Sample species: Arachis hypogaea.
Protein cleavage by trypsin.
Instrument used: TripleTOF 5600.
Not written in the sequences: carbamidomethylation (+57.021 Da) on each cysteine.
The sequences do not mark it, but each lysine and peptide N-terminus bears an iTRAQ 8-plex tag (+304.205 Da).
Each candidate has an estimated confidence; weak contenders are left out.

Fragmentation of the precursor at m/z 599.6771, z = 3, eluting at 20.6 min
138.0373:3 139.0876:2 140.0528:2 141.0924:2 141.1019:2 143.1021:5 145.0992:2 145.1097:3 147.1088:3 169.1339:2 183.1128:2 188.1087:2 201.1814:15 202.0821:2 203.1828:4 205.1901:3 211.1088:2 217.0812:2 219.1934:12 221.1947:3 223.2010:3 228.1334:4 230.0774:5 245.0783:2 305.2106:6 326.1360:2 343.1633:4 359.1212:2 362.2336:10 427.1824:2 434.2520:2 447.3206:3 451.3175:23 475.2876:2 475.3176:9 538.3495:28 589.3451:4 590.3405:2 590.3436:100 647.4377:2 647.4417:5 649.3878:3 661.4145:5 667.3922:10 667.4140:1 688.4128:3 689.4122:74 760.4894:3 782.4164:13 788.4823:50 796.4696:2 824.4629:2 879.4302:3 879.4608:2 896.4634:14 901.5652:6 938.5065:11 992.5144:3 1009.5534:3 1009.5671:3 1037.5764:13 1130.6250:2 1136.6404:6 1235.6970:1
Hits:
  GIDVVLNDESK (99%)
Intensity explained: 75%
Bond coverage: 10 of 10
Residues whose order the peaks leave open: none
Fragment matches:
202.0821,internal ND-CO
217.0812,internal ES
228.1334,internal LN
230.0774,internal ND
245.0783,internal DE
305.2106,cleaved tag
343.1633,internal LND
359.1212,internal NDE
362.2336,b1
447.3206,a2
451.3175,y1
475.3176,b2
538.3495,y2
590.3436,b3
649.3878,y3-H2O
661.4145,a4
667.3922,y3
689.4122,b4
760.4894,a5
782.4164,y4
788.4823,b5
879.4302,y5-NH3
896.4634,y5
901.5652,b6
992.5144,y6-NH3
1009.5534,y6
1130.6250,b8